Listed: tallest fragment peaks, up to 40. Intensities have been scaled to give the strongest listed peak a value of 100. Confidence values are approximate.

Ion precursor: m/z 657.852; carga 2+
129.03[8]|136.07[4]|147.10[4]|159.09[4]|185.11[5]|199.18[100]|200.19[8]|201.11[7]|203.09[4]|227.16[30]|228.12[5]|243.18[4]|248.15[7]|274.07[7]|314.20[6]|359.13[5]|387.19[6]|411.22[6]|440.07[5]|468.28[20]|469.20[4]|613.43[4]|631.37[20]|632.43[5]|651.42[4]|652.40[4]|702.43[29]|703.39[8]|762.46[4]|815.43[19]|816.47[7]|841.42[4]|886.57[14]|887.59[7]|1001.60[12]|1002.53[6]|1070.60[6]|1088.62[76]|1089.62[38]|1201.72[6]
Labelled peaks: 147.10 y1+ +K, 248.15 y2+ +T, 468.28 y4+ +GY, 631.37 y5+ +Y, 702.43 y6+ +A, 815.43 y7+ +I, 886.57 y8+ +A, 1001.60 y9+ +D, 1088.62 y10+ +S, 1201.72 y11+ +I, 227.16 b2+ +II, 314.20 b3+ +S, 613.43 b6+ +DAI, 129.03 y1-H2O+, 1070.60 y10-H2O+, 199.18 a2+, 136.07 immonium Y, 469.20 y4+ M+1, 632.43 y5+ M+1, 703.39 y6+ M+1, 816.47 y7+ M+1, 887.59 y8+ M+1, 1002.53 y9+ M+1, 1089.62 y10+ M+1
Rank 1: IISDAIAYGYTK
Conf.: almost certain, 99%
Competing matches: none
Modifications: none
Chemical formula: C61H95N13O19
Theoretical neutral mass: 1313.6867 Da
Matched intensity: 85%
Bonds covered: 10 of 11
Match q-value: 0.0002
Protein's organism: Ruminiclostridium cellulolyticum
Observed mass: 1313.689 Da
Residues whose order the peaks leave open: G9-Y10

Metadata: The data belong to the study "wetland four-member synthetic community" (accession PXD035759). The sample: organism: Ruminiclostridium cellulolyticum + Desulfovibrio vulgaris + Methanospirillum hungatei + Methanosaeta concilii; strain: H10 + Hildenborough + JF-1 + GP6; material: cells (quad-culture cell pellet); medium: modified VM medium with 10 g/L cellulose. Peptides were produced with trypsin as the protease. Peptides were fragmented with HCD and the spectra were recorded on LTQ Orbitrap Elite. Low-resolution MS/MS; allow 0.5 m/z on fragment masses.